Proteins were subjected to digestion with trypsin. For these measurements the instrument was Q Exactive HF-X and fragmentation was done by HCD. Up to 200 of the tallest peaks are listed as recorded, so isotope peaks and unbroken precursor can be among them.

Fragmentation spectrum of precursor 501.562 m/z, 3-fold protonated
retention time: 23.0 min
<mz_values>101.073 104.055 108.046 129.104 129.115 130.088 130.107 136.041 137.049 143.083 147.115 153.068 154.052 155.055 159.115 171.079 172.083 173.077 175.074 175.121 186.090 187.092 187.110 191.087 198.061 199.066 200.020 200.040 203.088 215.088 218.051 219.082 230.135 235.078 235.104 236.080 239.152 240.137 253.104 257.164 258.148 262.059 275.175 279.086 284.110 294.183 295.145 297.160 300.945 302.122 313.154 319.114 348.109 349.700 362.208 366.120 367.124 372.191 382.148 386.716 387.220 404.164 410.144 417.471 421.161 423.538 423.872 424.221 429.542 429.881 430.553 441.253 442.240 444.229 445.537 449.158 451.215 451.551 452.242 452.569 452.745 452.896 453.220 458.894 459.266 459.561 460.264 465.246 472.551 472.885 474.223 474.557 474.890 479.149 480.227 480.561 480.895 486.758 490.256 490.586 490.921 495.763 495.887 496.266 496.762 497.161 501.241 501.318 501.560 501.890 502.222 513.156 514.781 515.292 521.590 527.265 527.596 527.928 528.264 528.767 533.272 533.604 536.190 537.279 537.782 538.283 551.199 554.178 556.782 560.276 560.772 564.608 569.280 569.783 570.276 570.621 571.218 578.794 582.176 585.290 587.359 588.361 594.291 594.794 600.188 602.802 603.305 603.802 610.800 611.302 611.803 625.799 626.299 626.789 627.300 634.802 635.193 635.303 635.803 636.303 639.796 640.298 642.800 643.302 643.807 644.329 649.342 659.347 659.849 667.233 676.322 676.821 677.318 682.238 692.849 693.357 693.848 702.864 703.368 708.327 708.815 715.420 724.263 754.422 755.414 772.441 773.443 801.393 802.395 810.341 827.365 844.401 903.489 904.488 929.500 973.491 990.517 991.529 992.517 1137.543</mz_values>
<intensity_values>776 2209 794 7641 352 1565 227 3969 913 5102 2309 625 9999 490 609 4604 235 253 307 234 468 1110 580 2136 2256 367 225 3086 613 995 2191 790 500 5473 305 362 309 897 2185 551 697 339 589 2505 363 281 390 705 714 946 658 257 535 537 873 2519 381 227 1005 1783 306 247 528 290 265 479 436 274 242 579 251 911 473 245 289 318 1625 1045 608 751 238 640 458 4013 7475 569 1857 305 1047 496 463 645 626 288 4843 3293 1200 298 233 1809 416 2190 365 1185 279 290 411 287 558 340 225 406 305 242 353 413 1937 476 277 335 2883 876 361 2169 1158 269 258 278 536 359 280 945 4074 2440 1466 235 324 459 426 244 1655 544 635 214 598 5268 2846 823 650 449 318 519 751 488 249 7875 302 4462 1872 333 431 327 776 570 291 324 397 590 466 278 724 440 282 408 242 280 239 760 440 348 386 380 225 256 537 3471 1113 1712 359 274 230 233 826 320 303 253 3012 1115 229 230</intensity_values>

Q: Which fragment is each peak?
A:
y1 +K	147.115
y2 +Q	275.175
y3 +S	362.208
y4 +P	459.266
y4^2	230.135
y5 +K	587.359
y5^2	294.183
y6 +Q	715.420
y7 +G	772.441
y8 +M	903.489
y8^2	452.242
y9 +S	990.517
y9^2	495.763
y10^2 +M[Oxidation]	569.280
y11^2 +M	634.802
y11^3	423.538
y12^2 +M[Oxidation]	708.327
y12^3	472.551
b2 +SM[Oxidation]	235.078
b3 +M	366.120
b4 +M[Oxidation]	513.156
b5 +S	600.188
y1-H2O	129.104
y1-NH3	130.088
y2-H2O	257.164
y2-NH3	258.148
y4-H2O	441.253
y4-NH3	442.240
y6-NH3^2	349.700
y7-NH3	755.414
y9-NH3	973.491
y9-H2O^2	486.758
y10-CH4SO^2	537.279
y10-H2O^2	560.276
y11-CH4SO^2	602.802
y11-H2O^2	625.799
y12-CH4SO^2	676.322
b2-CH4SO	171.079
b3-CH4SO	302.122
b3-H2O	348.109
b4-CH4SO	449.158
b5-CH4SO	536.190
b5-H2O	582.176
b6-CH4SO	667.233
precursor-CH4SO^3	480.227
precursor-NH3^3	495.887
precursor^3	501.560
internal PSQ-H2O	295.145
internal PSQ	313.154
internal SMGQ	404.164
internal MM[Oxidation]SM	497.161
imm Q	101.073
imm M	104.055
y1-H2O isotope	130.107
b2-CH4SO isotope	172.083
b2 isotope	236.080
b3 isotope	367.124
y11^3 isotope	423.872
y8^2 isotope	452.745
y12^3 isotope	472.885
precursor-CH4SO^3 isotope	480.561
precursor-CH4SO^3 2nd isotope	480.895
y9^2 isotope	496.266
y10-CH4SO^2 isotope	537.782
y10-CH4SO^2 2nd isotope	538.283
y10-H2O^2 isotope	560.772
y10^2 isotope	569.783
y5 isotope	588.361
y11-CH4SO^2 isotope	603.305
y11-CH4SO^2 2nd isotope	603.802
y11-H2O^2 isotope	626.299
y11^2 isotope	635.303
y11^2 2nd isotope	635.803
y11^2 3rd isotope	636.303
y12-CH4SO^2 isotope	676.821
y12-CH4SO^2 2nd isotope	677.318
y7 isotope	773.443
y8 isotope	904.488
y9 isotope	991.529

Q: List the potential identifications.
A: SM[Oxidation]MM[Oxidation]SMGQKPSQK 98%